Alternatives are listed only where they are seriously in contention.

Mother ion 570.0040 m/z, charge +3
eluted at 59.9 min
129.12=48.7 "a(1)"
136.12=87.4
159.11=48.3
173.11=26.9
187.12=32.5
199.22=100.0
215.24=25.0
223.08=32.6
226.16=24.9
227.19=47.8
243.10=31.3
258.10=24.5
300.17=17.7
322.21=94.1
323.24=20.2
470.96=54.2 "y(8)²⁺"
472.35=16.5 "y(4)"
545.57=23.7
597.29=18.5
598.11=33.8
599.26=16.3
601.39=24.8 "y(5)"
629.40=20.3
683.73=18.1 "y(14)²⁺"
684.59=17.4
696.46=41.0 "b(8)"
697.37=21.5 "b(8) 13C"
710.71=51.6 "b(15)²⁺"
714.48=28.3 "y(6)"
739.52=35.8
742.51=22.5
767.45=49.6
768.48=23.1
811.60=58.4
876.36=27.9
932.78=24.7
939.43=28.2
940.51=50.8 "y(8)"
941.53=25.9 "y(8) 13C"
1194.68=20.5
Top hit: RALIAGGGAPEIELALR with an M+1 precursor, 90%
PTMs: none; Calculated mass: 1705.9839 Da; Backbone bonds with an ion: 7 of 16

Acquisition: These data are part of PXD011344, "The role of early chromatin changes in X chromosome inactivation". Source organism: Mus musculus. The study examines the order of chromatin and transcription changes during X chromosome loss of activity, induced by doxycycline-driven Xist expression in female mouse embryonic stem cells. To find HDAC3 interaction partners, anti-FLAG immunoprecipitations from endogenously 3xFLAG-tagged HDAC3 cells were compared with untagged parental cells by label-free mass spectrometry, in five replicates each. The sample: strain: TX1072 female embryonic stem cell line or derived clone; material: embryonic stem cell nuclear extract; extract: anti-FLAG immunoprecipitation, on-bead digest. Enzyme: trypsin. The mass spectrometer used was Orbitrap Fusion, with HCD as the fragmentation method. The fragment scans are low resolution (about ±0.5 m/z).